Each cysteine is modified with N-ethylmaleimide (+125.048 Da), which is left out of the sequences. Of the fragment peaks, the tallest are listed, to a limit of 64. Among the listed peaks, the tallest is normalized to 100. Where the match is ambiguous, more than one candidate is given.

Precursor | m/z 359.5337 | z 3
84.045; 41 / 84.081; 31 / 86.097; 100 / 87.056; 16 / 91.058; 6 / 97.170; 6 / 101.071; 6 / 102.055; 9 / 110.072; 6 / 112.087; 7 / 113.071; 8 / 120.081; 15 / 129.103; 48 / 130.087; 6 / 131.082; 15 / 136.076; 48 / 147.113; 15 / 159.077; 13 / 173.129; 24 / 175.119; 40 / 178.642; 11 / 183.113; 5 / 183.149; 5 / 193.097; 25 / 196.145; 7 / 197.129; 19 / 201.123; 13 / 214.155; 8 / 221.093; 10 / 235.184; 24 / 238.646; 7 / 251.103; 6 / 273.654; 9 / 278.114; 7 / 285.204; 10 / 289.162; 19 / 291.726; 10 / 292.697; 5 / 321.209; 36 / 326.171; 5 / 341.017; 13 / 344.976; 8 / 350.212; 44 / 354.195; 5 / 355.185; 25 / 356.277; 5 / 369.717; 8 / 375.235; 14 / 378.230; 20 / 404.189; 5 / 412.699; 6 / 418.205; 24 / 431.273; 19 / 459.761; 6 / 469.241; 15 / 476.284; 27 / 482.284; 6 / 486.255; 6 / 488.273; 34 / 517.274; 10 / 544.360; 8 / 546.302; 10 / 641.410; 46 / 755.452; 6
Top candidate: TGYNPIQKR (prob. 99%)
PTMs: none
Molecular formula: C47H77N15O14
Monoisotopic mass: 1075.5774 Da
Explained intensity: 48%
Fragment matches:
immonium Q-NH3: 84.045
immonium K-NH3: 84.081
immonium L/I: 86.097
immonium N: 87.056
immonium Q: 101.071
immonium R-NH3: 112.087
a2: 131.082
immonium Y: 136.076
b2: 159.077
y1: 175.119
y2-H2O: 285.204
y5++: 321.209
y6-NH3++: 369.717
y6++: 378.230
y3: 431.273
y7++: 459.761
y8++: 488.273
y4: 544.360
y5: 641.410
y6: 755.452

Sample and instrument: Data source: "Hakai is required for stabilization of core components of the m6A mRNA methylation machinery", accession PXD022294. organism=Drosophila melanogaster. Sample details: strain: S2R+; material: cells; genotype: control knockdown (lacZ dsRNA). Cleaved with trypsin. Acquisition: HCD on Q Exactive Plus.